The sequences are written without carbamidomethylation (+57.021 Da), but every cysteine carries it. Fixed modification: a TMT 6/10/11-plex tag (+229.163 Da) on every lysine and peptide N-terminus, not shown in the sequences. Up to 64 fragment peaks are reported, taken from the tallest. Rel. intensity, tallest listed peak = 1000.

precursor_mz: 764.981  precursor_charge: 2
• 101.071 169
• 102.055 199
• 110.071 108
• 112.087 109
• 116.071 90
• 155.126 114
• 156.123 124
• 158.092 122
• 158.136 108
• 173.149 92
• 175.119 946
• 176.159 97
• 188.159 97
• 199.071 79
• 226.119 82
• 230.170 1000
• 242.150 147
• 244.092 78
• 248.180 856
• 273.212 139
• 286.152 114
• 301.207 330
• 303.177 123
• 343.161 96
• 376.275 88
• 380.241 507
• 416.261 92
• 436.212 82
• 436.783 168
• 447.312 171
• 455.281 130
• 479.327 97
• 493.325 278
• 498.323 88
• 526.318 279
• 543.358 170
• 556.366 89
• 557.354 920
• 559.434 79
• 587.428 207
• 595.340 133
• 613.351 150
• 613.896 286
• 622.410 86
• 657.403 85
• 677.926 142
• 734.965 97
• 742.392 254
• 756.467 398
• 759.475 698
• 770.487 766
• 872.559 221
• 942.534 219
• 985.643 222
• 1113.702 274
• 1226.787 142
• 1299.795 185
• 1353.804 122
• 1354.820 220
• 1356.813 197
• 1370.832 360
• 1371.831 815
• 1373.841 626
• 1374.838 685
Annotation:
m/z 230.170: intact tag
m/z 175.119: y1
m/z 557.354: b6²⁺
m/z 770.487: y6
m/z 759.475: b3
m/z 756.467: precursor-NH3²⁺
m/z 613.896: b7²⁺
m/z 493.325: b5²⁺
m/z 1113.702: b6
m/z 985.643: b5
m/z 872.559: b4
m/z 942.534: y8
m/z 587.428: b1
m/z 101.071: Imm-Q
m/z 436.783: b4²⁺
m/z 242.150: internal IQ
m/z 1226.787: b7
m/z 677.926: b8²⁺
m/z 303.177: y2
m/z 158.092: y1-NH3
m/z 286.152: y2-NH3
m/z 112.087: Imm-R-NH3
m/z 416.261: y3
m/z 657.403: y5
m/z 559.434: a1
Proposed peptide: KGDIIQLQR, 0.99
Mods: only the fixed ones
Chemical formula: C62[13C]8H123N17[15N]2O18
Matched intensity: 49%
Bonds covered: 7 of 8
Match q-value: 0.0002
Precursor neutral mass: 1527.947 Da
Order taken from the database: G2-D3

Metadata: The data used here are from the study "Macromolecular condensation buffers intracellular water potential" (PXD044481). This sample is of Mus musculus origin. Experimental condition: material: primary lung fibroblasts; tmt channels: control, hypoosmotic, hyperosmotic, low temperature, high temperature (duplicates) mixed in one run. The peptides result from digestion with trypsin. Measured on Q Exactive (HCD).